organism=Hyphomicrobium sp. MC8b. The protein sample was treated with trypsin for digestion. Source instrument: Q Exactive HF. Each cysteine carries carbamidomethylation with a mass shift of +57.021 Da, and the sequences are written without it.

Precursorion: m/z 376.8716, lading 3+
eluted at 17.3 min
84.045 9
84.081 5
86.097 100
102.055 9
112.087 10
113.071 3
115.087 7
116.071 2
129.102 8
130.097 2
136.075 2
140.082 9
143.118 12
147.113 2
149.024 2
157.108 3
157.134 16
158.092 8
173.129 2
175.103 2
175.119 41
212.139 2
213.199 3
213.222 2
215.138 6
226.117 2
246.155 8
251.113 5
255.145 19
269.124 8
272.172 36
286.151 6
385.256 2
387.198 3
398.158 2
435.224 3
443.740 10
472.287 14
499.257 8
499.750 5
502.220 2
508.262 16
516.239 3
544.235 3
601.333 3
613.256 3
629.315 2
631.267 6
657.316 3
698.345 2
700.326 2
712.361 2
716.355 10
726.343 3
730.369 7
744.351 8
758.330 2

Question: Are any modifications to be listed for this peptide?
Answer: No, nothing to report.

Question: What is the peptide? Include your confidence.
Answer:
1. LEREESLPR | 0.99

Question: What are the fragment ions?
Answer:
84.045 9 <E-H2O immonium>
84.081 5 <?>
86.097 100 <L/I immonium>
102.055 9 <E immonium>
112.087 10 <R-NH3 immonium>
113.071 3 <?>
115.087 7 <?>
116.071 2 <?>
129.102 8 <?>
130.097 2 <?>
136.075 2 <?>
140.082 9 <?>
143.118 12 <?>
147.113 2 <?>
149.024 2 <?>
157.108 3 <y1-H2O>
157.134 16 <?>
158.092 8 <y1-NH3>
173.129 2 <?>
175.103 2 <?>
175.119 41 <y1>
212.139 2 <?>
213.199 3 <?>
213.222 2 <?>
215.138 6 <a2>
226.117 2 <?>
246.155 8 <?>
251.113 5 <?>
255.145 19 <y2-NH3>
269.124 8 <?>
272.172 36 <y2>
286.151 6 <internal ER>
385.256 2 <y3>
387.198 3 <?>
398.158 2 <?>
435.224 3 <y7-NH3^2+>
443.740 10 <y7^2+>
472.287 14 <y4>
499.257 8 <y8-H2O^2+>
499.750 5 <y8-NH3^2+>
502.220 2 <?>
508.262 16 <y8^2+>
516.239 3 <?>
544.235 3 <internal EREE>
601.333 3 <y5>
613.256 3 <?>
629.315 2 <?>
631.267 6 <?>
657.316 3 <b5>
698.345 2 <?>
700.326 2 <?>
712.361 2 <y6-H2O>
716.355 10 <a6>
726.343 3 <b6-H2O>
730.369 7 <y6>
744.351 8 <b6>
758.330 2 <?>

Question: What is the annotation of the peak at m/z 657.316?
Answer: The identity of the m/z 657.316 peak is b5: the first 5 residues (LEREE), charge 1+.